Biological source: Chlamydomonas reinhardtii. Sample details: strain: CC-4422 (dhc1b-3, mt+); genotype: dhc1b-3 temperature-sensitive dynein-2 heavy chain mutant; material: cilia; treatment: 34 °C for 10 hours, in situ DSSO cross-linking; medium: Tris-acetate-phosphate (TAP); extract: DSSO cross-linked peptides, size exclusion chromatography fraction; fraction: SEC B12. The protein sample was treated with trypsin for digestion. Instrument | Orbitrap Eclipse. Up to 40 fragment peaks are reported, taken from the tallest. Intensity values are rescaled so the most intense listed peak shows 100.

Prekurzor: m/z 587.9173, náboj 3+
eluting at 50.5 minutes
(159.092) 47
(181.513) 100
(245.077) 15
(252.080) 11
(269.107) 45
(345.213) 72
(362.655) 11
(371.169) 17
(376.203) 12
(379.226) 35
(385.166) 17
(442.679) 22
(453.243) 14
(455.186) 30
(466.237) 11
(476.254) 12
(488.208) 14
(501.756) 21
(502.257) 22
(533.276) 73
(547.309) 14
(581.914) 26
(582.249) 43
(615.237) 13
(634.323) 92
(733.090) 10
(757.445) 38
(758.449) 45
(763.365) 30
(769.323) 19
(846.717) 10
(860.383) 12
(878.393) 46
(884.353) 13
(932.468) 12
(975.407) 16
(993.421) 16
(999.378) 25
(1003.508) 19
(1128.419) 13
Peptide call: MHWQWDDETGMPTK 99%
Modifications: none | Monoisotopic mass: 1760.7287 Da | Precursor mass error: +0.8 ppm | Residues whose order the peaks leave open: M1-H2, Q4-W5, P12-K14
Peak identities: 345.21 is y3, 476.25 is y4, 533.28 is y5, 634.32 is y6, 763.37 is y7, 878.39 is y8, 993.42 is y9, 269.11 is b2, 455.19 is b3, 769.32 is b5, 385.17 is b5^2+, 884.35 is b6, 442.68 is b6^2+, 999.38 is b7, 1128.42 is b8, 615.24 is b9^2+, 860.38 is y8-H2O, 975.41 is y9-H2O, 488.21 is y9-H2O^2+, 581.91 is precursor-H2O^3+, 245.08 is int. DE, 159.09 is immonium W, 582.25 is precursor-H2O^3+ isotope